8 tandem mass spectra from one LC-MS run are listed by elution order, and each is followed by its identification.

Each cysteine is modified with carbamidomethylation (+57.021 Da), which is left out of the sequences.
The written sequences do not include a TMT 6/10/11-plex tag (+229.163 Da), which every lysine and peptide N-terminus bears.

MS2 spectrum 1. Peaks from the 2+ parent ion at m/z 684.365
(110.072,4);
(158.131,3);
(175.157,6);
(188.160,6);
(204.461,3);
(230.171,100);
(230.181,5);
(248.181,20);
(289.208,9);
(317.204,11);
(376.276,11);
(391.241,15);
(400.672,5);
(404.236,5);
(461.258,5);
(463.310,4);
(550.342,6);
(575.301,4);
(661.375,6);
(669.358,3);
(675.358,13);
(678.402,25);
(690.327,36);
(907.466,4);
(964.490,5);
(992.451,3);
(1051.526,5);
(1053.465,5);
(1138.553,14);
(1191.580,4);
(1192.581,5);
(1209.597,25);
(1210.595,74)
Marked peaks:
  230.171 whole tag
  690.327 b6
  678.402 y4
  675.358 parent-H2O²⁺
  317.204 b1
  376.276 y1
  289.208 a1
  661.375 y4-NH3
  550.342 y3
  404.236 b2
  1051.526 y9
  461.258 b3
  964.490 y8
  575.301 b5
  463.310 y2
  907.466 y7
  992.451 b9
Candidate: SSGGGDQSSK (almost certain)

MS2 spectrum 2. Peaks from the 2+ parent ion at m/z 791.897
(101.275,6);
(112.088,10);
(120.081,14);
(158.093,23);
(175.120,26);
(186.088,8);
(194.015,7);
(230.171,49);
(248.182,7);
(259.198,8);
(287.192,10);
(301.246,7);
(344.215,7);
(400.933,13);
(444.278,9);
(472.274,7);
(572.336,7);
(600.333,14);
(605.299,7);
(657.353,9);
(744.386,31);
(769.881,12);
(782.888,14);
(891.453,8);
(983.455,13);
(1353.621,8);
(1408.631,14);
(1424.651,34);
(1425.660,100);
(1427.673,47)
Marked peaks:
  230.171 whole tag
  744.386 b6
  175.120 y1
  158.093 y1-NH3
  782.888 parent-H2O²⁺
  600.333 b4
  120.081 F immonium
  983.455 y10
  112.088 R-NH3 immonium
  287.192 b1
  444.278 a3
  657.353 b5
  259.198 a1
  891.453 b7
  572.336 a4
  472.274 b3
  605.299 y6
  344.215 b2
Candidate: GGQQGSFSGQTSGR (almost certain)

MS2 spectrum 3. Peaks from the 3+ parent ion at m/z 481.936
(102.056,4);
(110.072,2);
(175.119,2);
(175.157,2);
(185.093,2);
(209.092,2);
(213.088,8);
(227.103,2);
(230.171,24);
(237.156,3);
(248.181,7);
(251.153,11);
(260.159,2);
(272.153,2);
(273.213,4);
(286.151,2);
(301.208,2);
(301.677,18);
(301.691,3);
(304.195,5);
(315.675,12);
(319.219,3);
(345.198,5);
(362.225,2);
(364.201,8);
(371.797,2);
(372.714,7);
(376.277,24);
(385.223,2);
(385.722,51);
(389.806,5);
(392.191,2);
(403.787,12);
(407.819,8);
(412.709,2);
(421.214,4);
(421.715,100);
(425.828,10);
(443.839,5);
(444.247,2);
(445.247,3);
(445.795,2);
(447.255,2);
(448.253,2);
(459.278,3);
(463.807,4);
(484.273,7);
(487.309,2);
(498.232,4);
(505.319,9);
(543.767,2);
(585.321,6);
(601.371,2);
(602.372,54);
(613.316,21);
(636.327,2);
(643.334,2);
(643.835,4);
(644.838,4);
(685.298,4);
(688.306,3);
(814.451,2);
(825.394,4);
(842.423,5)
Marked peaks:
  421.715 b5²⁺
  602.372 y3
  230.171 whole tag
  376.277 y1
  613.316 b3-NH3
  315.675 b3²⁺
  251.153 b2²⁺
  505.319 y2
  364.201 b4²⁺
  213.088 int PD
  484.273 b2-NH3
  345.198 b1
  842.423 b5
  825.394 b5-NH3
  498.232 int REPD
  102.056 E immonium
  301.691 y3²⁺
  209.092 int EP-H2O
  185.093 int PD-CO
  412.709 b5-H2O²⁺
  487.309 y2-H2O
  227.103 int EP
  286.151 int RE
  814.451 y5
Candidate: DREPDPEK (almost certain)

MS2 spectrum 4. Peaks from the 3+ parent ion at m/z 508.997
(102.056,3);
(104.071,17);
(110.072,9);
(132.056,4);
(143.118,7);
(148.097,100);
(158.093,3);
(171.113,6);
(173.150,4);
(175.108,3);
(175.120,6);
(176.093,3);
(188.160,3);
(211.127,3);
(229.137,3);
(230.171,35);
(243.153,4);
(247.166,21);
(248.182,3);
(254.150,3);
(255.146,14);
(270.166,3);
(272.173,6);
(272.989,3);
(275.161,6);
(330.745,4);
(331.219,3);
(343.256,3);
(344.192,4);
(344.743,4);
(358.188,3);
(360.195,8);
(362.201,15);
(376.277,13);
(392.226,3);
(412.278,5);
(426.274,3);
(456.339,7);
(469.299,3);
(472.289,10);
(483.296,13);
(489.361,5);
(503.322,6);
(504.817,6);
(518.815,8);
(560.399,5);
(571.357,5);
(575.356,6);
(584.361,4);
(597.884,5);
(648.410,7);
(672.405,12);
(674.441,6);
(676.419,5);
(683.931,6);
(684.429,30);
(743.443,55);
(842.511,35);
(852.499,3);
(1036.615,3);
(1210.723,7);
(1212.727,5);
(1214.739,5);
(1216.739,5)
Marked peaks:
  230.171 whole tag
  376.277 y1
  483.296 b4²⁺
  518.815 b5²⁺
  575.356 b6²⁺
  503.322 parent-NH3³⁺
  674.441 y4
  489.361 y2
  560.399 y3
  597.884 y6²⁺
  344.743 b2²⁺
  331.219 b1
  426.274 b3²⁺
  1036.615 b5
Candidate: TKYNALK (highly likely)

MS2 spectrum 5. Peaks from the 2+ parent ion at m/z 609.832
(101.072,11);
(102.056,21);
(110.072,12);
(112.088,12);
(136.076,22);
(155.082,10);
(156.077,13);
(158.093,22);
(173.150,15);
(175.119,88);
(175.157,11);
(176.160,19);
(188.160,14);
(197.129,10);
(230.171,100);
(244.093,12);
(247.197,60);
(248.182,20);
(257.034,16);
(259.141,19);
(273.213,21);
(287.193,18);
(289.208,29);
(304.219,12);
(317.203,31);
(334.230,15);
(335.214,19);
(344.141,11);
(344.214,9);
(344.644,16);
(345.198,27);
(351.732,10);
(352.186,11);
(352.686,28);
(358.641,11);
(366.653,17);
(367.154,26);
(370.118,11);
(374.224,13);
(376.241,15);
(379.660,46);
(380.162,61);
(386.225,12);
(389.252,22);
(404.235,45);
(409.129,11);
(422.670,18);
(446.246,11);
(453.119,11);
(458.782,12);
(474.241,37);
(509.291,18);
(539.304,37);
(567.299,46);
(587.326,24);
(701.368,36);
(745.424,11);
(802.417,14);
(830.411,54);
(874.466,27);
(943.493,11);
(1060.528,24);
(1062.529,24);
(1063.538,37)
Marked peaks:
  230.171 whole tag
  175.119 y1
  830.411 b5
  474.241 b2
  701.368 b4
  317.203 a1
  345.198 b1
  874.466 y7
  587.326 b3
  389.252 y3
  158.093 y1-NH3
  102.056 E immonium
  259.141 y2-NH3
  802.417 a5
  112.088 R-NH3 immonium
  446.246 a2
  745.424 y6
  943.493 b6
Candidate: DEINELTR (almost certain)

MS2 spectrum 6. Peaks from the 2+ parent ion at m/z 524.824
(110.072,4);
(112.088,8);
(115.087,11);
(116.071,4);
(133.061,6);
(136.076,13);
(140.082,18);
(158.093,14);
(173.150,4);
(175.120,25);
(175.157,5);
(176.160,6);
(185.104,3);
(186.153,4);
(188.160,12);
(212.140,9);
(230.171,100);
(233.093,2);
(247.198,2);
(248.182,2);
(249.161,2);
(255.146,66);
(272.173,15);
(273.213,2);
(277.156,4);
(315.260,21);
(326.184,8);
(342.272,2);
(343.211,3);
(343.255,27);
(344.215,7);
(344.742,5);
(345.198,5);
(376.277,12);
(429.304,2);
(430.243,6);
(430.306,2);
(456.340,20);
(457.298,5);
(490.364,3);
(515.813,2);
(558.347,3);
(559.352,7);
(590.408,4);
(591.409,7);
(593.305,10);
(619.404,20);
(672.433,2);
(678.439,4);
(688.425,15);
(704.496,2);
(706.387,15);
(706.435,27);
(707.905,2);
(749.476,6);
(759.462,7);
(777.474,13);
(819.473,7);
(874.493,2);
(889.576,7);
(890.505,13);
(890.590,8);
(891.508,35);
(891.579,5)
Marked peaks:
  230.171 whole tag
  255.146 y2-NH3
  706.435 b4
  343.255 b1
  175.120 y1
  315.260 a1
  456.340 b2
  619.404 b3
  706.387 y6
  688.425 b4-H2O
  272.173 y2
  158.093 y1-NH3
  777.474 b5
  136.076 Y immonium
  593.305 y5
  112.088 R-NH3 immonium
  326.184 y3-NH3
  759.462 b5-H2O
  591.409 a3
  430.243 y4
  749.476 a5
  277.156 int LY
  678.439 a4
  343.211 y3
  249.161 int LY-CO
  515.813 parent-H2O²⁺
Candidate: ILYSAPR (almost certain)

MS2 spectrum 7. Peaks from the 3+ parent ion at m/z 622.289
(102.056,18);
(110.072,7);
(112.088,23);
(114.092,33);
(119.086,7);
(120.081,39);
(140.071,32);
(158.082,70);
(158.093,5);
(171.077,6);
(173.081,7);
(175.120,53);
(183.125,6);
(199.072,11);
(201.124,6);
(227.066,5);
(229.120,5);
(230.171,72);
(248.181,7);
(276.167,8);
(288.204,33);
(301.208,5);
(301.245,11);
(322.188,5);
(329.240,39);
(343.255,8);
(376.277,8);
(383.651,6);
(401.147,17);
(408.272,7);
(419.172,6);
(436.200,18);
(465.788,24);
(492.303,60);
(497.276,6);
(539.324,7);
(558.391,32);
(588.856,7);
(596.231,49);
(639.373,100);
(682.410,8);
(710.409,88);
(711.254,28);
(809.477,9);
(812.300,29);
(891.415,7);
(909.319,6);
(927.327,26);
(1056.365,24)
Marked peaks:
  639.373 b3
  710.409 b4
  230.171 whole tag
  492.303 b2
  175.120 y1
  596.231 y4
  120.081 F immonium
  329.240 b1
  812.300 y6
  711.254 y5
  927.327 y7
  1056.365 y8
  112.088 R-NH3 immonium
  436.200 y3
  102.056 E immonium
  301.245 a1
  809.477 b5
  276.167 y2
  682.410 a4
  909.319 y7-H2O
  419.172 y3-NH3
  201.124 int VE-CO
  229.120 int VE
  158.093 y1-NH3
Candidate: VYFAVEDTDCCTR (almost certain)

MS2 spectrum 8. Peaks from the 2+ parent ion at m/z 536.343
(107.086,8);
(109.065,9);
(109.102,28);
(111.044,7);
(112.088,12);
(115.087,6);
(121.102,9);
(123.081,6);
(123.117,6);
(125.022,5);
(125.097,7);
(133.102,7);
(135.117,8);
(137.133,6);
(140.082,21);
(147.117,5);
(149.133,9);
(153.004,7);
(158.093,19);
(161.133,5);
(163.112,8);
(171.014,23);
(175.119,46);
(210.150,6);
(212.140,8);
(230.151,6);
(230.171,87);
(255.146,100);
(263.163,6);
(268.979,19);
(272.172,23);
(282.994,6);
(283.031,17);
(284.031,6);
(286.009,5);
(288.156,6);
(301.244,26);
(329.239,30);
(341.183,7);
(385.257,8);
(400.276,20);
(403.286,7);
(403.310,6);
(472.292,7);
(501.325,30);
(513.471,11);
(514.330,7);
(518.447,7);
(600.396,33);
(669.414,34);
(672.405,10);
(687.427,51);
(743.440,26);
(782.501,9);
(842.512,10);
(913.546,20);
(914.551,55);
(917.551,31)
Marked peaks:
  255.146 y2-NH3
  230.171 whole tag
  687.427 b5
  175.119 y1
  669.414 b5-H2O
  600.396 b4
  501.325 b3
  329.239 b1
  301.244 a1
  743.440 y7
  272.172 y2
  400.276 b2
  158.093 y1-NH3
  112.088 R-NH3 immonium
  672.405 y6
  782.501 b6-H2O
  385.257 y3
  472.292 y4
  288.156 int TVS
Candidate: VATVSLPR (almost certain)

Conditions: Source organism: Mus musculus. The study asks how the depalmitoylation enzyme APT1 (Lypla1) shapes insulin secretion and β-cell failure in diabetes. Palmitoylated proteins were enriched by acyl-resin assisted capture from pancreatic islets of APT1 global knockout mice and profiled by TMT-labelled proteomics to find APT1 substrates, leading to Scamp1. Experimental condition: material: pancreatic islets; extract: acyl-RAC palmitoylated protein enrichment. Proteins were digested with trypsin. MS/MS acquired on Q Exactive HF.